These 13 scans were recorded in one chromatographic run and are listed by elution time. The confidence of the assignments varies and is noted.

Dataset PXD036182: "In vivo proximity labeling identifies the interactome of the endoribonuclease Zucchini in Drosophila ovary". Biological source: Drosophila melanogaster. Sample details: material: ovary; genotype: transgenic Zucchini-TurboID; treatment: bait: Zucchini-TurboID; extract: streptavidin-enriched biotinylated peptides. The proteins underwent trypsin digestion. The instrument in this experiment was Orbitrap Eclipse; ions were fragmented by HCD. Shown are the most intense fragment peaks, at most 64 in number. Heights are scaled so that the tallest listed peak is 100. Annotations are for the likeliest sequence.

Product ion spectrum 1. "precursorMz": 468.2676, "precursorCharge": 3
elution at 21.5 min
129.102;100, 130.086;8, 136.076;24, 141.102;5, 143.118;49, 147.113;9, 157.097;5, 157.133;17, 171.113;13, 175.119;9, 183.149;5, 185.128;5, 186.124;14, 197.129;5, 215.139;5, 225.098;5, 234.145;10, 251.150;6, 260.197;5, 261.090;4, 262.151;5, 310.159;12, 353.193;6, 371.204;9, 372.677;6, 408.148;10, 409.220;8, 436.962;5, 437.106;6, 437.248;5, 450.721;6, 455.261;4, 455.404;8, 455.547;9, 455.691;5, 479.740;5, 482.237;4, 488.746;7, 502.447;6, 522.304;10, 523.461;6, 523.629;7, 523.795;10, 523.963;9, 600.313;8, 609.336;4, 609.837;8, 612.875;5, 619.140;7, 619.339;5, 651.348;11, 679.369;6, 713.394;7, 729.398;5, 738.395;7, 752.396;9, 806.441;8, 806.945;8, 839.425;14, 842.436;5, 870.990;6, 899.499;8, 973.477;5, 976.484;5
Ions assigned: 175.119: y1, 262.151: y2, 409.220: y3, 522.304: y4, 651.348: y5, 752.396: y6, 839.425: y7, 976.484: y8, 488.746: y8++, 609.336: y10++, 185.128: b2, 479.740: y8-H2O++, 157.133: a2, 609.837: y10++ isotope
What it could be: {"ALKLHSTELFSR isolated at M+1": "99%"}
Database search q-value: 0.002
Protein: DNA-binding protein modulo (mod, P13469)
Protein positions: 311-322
Taxon: Drosophila melanogaster

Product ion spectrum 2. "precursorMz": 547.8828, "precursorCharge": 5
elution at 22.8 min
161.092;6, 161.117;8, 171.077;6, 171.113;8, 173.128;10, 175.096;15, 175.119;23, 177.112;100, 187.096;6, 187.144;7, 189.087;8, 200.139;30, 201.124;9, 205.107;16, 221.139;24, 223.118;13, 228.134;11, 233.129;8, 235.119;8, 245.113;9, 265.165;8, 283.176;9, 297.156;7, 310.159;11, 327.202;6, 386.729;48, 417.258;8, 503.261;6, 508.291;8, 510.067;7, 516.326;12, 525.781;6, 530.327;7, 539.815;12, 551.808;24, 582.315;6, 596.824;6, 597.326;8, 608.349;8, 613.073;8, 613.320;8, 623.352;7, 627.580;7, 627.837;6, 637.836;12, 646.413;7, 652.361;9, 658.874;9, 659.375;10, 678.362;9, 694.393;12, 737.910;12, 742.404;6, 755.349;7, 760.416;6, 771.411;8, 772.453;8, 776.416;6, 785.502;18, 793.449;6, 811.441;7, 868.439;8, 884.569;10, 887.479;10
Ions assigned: 503.261: y4, 772.453: y6, 386.729: y6++, 887.479: y7, 508.291: y8++, 551.808: y9++, 608.349: y10++, 658.874: y11++, 694.393: y12++, 737.910: y13++, 811.441: y14++, 771.411: y20+++, 510.067: y22^5, 189.087: b2, 171.077: b2-H2O, 161.092: a2, 659.375: y11++ isotope
What it could be: {"STPHGKQVM(ox)MFSATLSKDIRPVC(cam)K isolated at M+1": "50%", "STPHGKQVMM(ox)FSATLSKDIRPVC(cam)K isolated at M+1": "45%"}

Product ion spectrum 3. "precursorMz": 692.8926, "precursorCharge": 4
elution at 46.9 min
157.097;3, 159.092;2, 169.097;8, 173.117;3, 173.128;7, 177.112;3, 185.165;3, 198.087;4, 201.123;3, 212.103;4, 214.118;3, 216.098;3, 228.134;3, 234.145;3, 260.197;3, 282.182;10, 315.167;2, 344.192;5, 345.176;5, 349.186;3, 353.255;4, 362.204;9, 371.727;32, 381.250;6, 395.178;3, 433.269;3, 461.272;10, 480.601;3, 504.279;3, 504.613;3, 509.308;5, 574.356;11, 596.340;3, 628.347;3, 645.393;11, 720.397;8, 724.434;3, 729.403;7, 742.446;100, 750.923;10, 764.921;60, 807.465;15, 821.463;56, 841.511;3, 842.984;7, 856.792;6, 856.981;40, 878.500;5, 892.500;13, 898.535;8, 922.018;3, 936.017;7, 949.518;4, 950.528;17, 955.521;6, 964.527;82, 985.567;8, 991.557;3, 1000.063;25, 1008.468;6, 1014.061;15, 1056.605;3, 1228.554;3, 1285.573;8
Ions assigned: 234.145: y2, 362.204: y3, 461.272: y4, 574.356: y5, 645.393: y6, 742.446: y7, 371.727: y7++, 841.511: y8, 898.535: y9, 985.567: y10, 1056.605: y11, 157.097: b1, 729.403: b12++, 764.921: b13++, 821.463: b14++, 856.981: b15++, 892.500: b16++, 936.017: b17++, 964.527: b18++, 1014.061: b19++, 344.192: y3-H2O, 345.176: y3-NH3, 724.434: y7-H2O, 720.397: b12-H2O++, 955.521: b18-H2O++, 169.097: PA internal, 198.087: QS-H2O internal, 214.118: NV internal, 216.098: QS internal, 228.134: VQ internal, 282.182: PAL internal, 315.167: VQS internal, 381.250: VPAL internal, 509.308: PALVQ internal, 596.340: PALVQS internal
What it could be: {"(cam)-VNVNQRRYALVSAIAASGVPALVQSK": "45%"}

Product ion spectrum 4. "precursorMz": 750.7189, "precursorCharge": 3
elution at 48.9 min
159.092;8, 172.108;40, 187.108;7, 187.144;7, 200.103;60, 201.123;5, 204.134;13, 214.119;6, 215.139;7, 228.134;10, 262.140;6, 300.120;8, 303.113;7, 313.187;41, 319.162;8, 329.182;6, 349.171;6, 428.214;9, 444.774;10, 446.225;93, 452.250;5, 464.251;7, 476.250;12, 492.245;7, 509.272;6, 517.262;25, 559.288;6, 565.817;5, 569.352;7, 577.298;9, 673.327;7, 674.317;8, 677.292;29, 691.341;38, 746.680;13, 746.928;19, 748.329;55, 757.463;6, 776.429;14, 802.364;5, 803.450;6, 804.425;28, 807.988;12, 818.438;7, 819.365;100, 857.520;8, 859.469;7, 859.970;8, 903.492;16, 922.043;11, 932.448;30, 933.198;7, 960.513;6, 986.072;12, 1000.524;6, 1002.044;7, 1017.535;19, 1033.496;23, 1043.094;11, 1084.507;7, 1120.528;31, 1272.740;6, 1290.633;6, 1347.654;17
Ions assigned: 262.140: y2, 349.171: y3, 446.225: y4, 517.262: y5, 677.292: y6, 748.329: y7, 819.365: y8, 932.448: y9, 1033.496: y10, 1120.528: y11, 1290.633: y13, 1347.654: y14, 200.103: b2, 313.187: b3, 476.250: b4, 577.298: b5, 691.341: b7, 804.425: b8, 903.492: b9, 960.513: b10, 1017.535: b11, 428.214: y4-H2O, 559.288: b5-H2O, 673.327: b7-H2O, 172.108: a2, 776.429: a8, 187.144: TI-CO internal, 201.123: LS internal, 214.119: VGG internal, 215.139: TI internal, 228.134: GGI internal, 300.120: PSD internal, 303.113: AAC(cam) internal, 329.182: TGGI internal
What it could be: {"(cam)-AALYTGGIVGGLSTIAAC(cam)APSDK": "70%"}

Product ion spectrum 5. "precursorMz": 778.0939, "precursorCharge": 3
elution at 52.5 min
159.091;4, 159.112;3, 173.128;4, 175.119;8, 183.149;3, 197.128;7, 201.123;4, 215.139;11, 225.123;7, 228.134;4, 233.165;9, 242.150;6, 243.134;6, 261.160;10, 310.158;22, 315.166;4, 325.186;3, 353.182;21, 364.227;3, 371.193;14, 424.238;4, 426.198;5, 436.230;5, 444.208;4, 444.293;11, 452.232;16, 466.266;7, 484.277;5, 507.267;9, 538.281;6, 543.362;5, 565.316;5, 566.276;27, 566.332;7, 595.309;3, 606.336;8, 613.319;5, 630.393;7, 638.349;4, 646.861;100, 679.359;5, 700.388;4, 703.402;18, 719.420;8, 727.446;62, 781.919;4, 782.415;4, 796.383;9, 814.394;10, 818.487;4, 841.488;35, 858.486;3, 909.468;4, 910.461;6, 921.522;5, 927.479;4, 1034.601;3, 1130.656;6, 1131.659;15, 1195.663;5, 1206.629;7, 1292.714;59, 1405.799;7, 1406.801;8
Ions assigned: 175.119: y1, 444.293: y4, 543.362: y5, 630.393: y6, 727.446: y7, 364.227: y7++, 841.488: y8, 1195.663: y9, 1292.714: y10, 646.861: y10++, 1405.799: y11, 703.402: y11++, 243.134: b2, 371.193: b3, 484.277: b4, 613.319: b5, 814.394: b7, 927.479: b8, 638.349: y10-NH3++, 225.123: b2-H2O, 353.182: b3-H2O, 466.266: b4-H2O, 595.309: b5-H2O, 796.383: b7-H2O, 909.468: b8-H2O, 215.139: a2, 173.128: SI-CO internal, 201.123: SI internal, 242.150: IQ internal, 315.166: NSI internal, 424.238: PK(bio)-CO internal, 444.208: LENS internal, 452.232: PK(bio) internal, 565.316: LPK(bio) internal, 566.276: PK(bio)N internal, 679.359: LPK(bio)N internal, 1406.801: y11 isotope
What it could be: {"EIQLENSILPK(bio)NPSVGLVR": "90%"}
Precursor mass error: -0.9 ppm
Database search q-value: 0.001
Protein: Transport and Golgi organization protein 11 (Tango11, Q961C9)
Protein positions: 92-110
Taxon: Drosophila melanogaster

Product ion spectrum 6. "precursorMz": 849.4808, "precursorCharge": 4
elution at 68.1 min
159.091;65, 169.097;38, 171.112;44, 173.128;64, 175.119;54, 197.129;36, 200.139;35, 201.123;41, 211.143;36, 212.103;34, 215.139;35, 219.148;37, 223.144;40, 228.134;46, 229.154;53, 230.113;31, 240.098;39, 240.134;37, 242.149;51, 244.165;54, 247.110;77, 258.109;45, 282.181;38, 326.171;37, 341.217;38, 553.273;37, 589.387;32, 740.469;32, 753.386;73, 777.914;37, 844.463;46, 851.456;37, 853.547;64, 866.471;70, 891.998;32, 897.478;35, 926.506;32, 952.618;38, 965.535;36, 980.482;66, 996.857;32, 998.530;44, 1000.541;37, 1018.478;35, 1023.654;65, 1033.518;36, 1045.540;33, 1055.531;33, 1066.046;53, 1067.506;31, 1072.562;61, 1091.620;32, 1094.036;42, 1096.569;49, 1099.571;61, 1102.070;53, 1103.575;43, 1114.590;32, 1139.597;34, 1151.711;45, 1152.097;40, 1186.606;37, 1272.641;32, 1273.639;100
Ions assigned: 244.165: y2, 740.469: y7, 853.547: y8, 952.618: y9, 1023.654: y10, 1151.711: y11, 1072.562: b19++, 159.091: Imm-W
What it could be: {"IRKEAVWFLSNITAGNQSQVQAVINVGLLPK isolated at M+1": "60%"}

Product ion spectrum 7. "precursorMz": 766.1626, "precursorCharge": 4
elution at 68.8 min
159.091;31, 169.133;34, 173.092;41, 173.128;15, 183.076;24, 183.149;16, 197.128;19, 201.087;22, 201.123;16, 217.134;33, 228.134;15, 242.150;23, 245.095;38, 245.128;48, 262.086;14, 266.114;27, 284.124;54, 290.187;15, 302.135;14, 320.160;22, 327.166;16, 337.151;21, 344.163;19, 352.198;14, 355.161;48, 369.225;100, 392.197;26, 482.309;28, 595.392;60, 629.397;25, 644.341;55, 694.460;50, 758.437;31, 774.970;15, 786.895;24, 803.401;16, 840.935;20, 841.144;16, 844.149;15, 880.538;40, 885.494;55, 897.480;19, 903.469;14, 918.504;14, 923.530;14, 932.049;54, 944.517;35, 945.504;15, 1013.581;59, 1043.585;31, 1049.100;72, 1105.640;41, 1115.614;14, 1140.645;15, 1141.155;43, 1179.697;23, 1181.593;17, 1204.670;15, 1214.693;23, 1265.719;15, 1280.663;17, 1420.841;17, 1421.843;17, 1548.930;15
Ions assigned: 369.225: y3, 482.309: y4, 595.392: y5, 694.460: y6, 880.538: y7, 1179.697: y9, 1420.841: y11, 1548.930: y12, 774.970: y12++, 932.049: y16++, 1013.581: y17++, 1049.100: y18++, 1105.640: y19++, 1141.155: y20++, 1214.693: y21++, 201.087: b2, 302.135: b3, 352.198: y3-NH3, 923.530: y16-NH3++, 183.076: b2-H2O, 284.124: b3-H2O, 355.161: b4-H2O, 173.092: a2, 228.134: IN internal, 242.150: QI internal, 262.086: C(cam)T internal, 320.160: TFA internal, 159.091: Imm-W, 1421.843: y11 isotope
What it could be: {"EATAC(cam)TFALAYGSAVKQINK(cam)WVLLPPR": "70%"}

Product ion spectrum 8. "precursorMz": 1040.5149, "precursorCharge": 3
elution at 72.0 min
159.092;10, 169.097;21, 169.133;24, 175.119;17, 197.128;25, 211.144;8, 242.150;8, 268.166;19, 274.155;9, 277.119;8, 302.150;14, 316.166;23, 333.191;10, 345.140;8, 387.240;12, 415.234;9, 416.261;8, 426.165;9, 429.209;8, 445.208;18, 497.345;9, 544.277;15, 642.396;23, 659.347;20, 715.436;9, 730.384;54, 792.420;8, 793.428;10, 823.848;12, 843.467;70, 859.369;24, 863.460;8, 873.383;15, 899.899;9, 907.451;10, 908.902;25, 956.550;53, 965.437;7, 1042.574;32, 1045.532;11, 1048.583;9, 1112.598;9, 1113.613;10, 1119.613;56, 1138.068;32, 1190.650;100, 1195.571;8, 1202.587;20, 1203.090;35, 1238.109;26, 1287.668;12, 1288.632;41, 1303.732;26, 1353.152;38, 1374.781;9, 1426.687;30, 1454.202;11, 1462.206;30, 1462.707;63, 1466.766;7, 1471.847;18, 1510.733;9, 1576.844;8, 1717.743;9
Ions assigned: 175.119: y1, 416.261: y3, 659.347: y5, 730.384: y6, 843.467: y7, 956.550: y8, 1119.613: y9, 1190.650: y10, 1303.732: y11, 1374.781: y12, 907.451: y16++, 1045.532: y18++, 1138.068: y20++, 1202.587: y21++, 1238.109: y22++, 1288.632: y23++, 1353.152: y24++, 1426.687: y25++, 1462.206: y26++, 1510.733: y27++, 197.128: b2, 268.166: b3, 415.234: b4, 544.277: b5, 169.133: a2, 387.240: a4, 169.097: PA internal, 242.150: QL internal, 277.119: FE internal, 316.166: PAF internal, 445.208: PAFE internal, 1203.090: y21++ isotope, 1462.707: y26++ isotope
What it could be: {"VPAFETAEGQYLSESNAIAYLLANEQLR plus a sodium ion in place of a proton (+21.982 Da), site not determined": "90%"}
Protein: Elongation factor 1-gamma (eEF1gamma, Q9NJH0)
Protein positions: 55-82
Taxon: Drosophila melanogaster

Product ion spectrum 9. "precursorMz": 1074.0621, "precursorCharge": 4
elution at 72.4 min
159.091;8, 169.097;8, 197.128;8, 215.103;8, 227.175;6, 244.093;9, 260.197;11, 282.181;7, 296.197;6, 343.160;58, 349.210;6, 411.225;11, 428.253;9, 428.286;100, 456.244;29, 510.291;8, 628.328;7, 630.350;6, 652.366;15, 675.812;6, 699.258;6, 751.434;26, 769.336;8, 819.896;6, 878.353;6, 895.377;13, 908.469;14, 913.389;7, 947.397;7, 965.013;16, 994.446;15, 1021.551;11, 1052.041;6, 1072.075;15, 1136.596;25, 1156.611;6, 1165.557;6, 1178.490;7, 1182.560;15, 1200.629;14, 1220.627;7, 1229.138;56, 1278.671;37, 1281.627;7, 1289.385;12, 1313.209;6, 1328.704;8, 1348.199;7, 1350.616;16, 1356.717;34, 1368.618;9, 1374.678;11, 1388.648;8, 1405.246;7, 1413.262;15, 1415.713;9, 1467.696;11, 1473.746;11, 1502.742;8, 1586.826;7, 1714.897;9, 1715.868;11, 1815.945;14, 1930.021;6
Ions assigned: 260.197: y2, 428.286: y4, 630.350: y6, 1156.611: y10, 1374.678: y12, 1473.746: y13, 1586.826: y14, 1714.897: y15, 1815.945: y16, 908.469: y16++, 965.013: y17++, 1021.551: y18++, 1072.075: y19++, 1136.596: y20++, 1200.629: y21++, 1229.138: y22++, 1278.671: y23++, 1356.717: y25++, 1413.262: y26++, 215.103: b2, 343.160: b3, 456.244: b4, 652.366: b6, 751.434: b7, 1368.618: b13, 1467.696: b14, 1220.627: y22-NH3++, 1348.199: y25-NH3++, 1350.616: b13-H2O, 169.097: PA internal, 197.128: PV internal, 227.175: LI internal, 244.093: DQ internal, 282.181: PAI internal, 296.197: PVV internal, 411.225: PVVD internal
What it could be: {"VDQLPVVDQDDGSVLGVVGQETLITQIVSMNRQQSDPAIK isolated at M+1": "99%"}
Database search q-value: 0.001
Protein: Cystathionine beta-synthase (Cbs, Q9VRD9)
Protein positions: 411-450
Taxon: Drosophila melanogaster

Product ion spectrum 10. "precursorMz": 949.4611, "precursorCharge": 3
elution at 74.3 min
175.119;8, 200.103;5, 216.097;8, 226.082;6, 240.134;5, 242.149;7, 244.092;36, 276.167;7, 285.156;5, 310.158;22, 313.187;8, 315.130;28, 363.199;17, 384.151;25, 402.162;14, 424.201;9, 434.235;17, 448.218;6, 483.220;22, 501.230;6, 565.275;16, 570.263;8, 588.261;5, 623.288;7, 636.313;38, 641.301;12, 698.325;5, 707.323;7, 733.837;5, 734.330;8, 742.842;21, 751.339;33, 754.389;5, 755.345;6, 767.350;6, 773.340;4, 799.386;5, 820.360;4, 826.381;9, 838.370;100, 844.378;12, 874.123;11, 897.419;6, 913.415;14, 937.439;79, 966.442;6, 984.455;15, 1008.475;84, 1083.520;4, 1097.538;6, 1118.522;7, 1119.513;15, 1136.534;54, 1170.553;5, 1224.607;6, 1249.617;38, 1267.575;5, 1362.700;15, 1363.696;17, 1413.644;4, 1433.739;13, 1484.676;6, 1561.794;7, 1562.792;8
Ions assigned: 175.119: y1, 276.167: y2, 363.199: y3, 434.235: y4, 565.275: y5, 636.313: y6, 751.339: y7, 838.370: y8, 937.439: y9, 1008.475: y10, 1136.534: y11, 1249.617: y12, 1362.700: y13, 1433.739: y14, 1561.794: y15, 244.092: b2, 315.130: b3, 402.162: b4, 501.230: b5, 588.261: b6, 773.340: b8, 844.378: b9, 1413.644: b12, 707.323: b12++, 1484.676: b13, 742.842: b13++, 799.386: b14++, 820.360: y8-H2O, 1118.522: y11-H2O, 1119.513: y11-NH3, 226.082: b2-H2O, 384.151: b4-H2O, 483.220: b5-H2O, 1267.575: b11-H2O, 698.325: b12-H2O++, 733.837: b13-H2O++, 734.330: b13-NH3++, 216.097: a2, 200.103: QA internal, 242.149: LQ internal, 313.187: QAL internal, 1363.696: y13 isotope, 1562.792: y15 isotope
What it could be: {"NEASVSANASK(bio)QALLQAVSDAMASTR": "90%"}
Precursor mass error: -2.9 ppm
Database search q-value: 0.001
Protein: Glycylpeptide N-tetradecanoyltransferase (Nmt, O61613)
Protein positions: 60-85
Taxon: Drosophila melanogaster

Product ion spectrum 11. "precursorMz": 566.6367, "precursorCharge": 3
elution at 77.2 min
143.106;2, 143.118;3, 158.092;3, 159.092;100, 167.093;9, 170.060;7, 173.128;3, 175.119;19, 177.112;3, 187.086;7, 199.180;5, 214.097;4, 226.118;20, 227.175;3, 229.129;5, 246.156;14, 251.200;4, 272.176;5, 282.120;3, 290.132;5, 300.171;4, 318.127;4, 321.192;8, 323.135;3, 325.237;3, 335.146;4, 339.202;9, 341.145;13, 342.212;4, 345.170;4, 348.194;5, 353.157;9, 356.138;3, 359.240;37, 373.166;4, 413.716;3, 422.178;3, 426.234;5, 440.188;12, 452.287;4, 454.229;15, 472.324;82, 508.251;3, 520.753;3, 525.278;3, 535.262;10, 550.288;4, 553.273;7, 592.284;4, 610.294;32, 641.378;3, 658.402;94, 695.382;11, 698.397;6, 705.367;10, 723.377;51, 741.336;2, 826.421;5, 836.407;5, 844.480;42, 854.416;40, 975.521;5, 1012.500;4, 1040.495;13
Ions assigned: 175.119: y1, 246.156: y2, 359.240: y3, 472.324: y4, 658.402: y5, 844.480: y6, 975.521: y7, 353.157: b3, 440.188: b4, 553.273: b5, 610.294: b6, 723.377: b7, 854.416: b8, 1040.495: b9, 520.753: b9++, 158.092: y1-NH3, 229.129: y2-NH3, 342.212: y3-NH3, 641.378: y5-NH3, 321.192: y5-NH3++, 335.146: b3-H2O, 422.178: b4-H2O, 535.262: b5-H2O, 592.284: b6-H2O, 705.367: b7-H2O, 836.407: b8-H2O, 525.278: a5, 695.382: a7, 826.421: a8, 1012.500: a9, 199.180: LL-CO internal, 227.175: LL internal, 272.176: WL-CO internal, 290.132: MW-CO internal, 300.171: WL internal, 318.127: MW internal, 345.170: WW-CO internal, 373.166: WW internal, 159.092: Imm-W
What it could be: {"(cam)-SAHSIGLMWWLLAR": "40%", "SAH(cam)SIGLMWWLLAR": "30%"}

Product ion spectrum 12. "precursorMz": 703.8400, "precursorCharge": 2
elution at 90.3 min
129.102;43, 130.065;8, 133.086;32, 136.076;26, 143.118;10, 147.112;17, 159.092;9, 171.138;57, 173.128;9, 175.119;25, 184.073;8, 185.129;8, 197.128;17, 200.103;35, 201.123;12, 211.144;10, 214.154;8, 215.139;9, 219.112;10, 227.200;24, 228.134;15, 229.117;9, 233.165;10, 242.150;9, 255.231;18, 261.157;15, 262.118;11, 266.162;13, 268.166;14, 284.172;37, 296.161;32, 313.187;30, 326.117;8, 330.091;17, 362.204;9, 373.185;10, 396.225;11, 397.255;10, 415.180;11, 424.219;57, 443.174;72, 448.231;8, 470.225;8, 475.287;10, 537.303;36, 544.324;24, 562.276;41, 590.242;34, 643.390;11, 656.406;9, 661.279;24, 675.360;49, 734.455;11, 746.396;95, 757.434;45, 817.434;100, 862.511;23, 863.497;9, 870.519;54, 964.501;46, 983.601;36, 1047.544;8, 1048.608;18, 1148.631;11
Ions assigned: 175.119: y1, 448.231: y3, 562.276: y4, 675.360: y5, 746.396: y6, 817.434: y7, 964.501: y8, 330.091: b2, 443.174: b3, 590.242: b4, 661.279: b5, 415.180: a3, 159.092: Imm-W
What it could be: {"C(pyrocam)WLFAALNC(cam)IR": "75%"}

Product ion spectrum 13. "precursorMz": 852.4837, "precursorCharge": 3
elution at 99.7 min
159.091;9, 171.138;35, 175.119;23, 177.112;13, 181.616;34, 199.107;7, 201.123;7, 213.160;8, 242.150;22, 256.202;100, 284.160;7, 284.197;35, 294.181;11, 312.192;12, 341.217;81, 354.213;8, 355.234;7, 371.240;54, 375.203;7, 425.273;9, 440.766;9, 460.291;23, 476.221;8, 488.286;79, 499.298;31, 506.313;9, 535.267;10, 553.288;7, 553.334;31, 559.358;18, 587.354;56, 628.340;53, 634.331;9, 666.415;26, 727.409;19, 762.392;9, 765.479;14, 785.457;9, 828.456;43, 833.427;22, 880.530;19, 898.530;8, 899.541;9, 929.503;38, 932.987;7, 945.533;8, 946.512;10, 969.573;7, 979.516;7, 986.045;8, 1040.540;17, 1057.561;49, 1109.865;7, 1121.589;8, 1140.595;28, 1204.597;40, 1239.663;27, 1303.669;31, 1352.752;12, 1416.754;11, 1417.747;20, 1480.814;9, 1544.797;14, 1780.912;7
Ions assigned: 175.119: y1, 371.240: y3, 499.298: y4, 628.340: y5, 727.409: y6, 828.456: y7, 929.503: y8, 1057.561: y9, 1204.597: y10, 1303.669: y11, 1416.754: y12, 1544.797: y13, 284.197: b2, 341.217: b3, 488.286: b4, 587.354: b5, 785.457: b7, 898.530: b8, 354.213: y3-NH3, 1040.540: y9-NH3, 1140.595: y10-CH4SO, 1239.663: y11-CH4SO, 1352.752: y12-CH4SO, 1480.814: y13-CH4SO, 880.530: b8-H2O, 256.202: a2, 460.291: a4, 559.358: a5, 199.107: PT internal, 201.123: TV internal, 213.160: IV internal, 242.150: LQ internal, 294.181: PTI-H2O internal, 312.192: PTI internal, 355.234: ILQ internal, 425.273: PTIL internal, 553.334: PTILQ internal, 666.415: PTILQI internal
What it could be: {"(cam)-IIGFVPTILQIVM(ox)QTTVEQPVR": "75%"}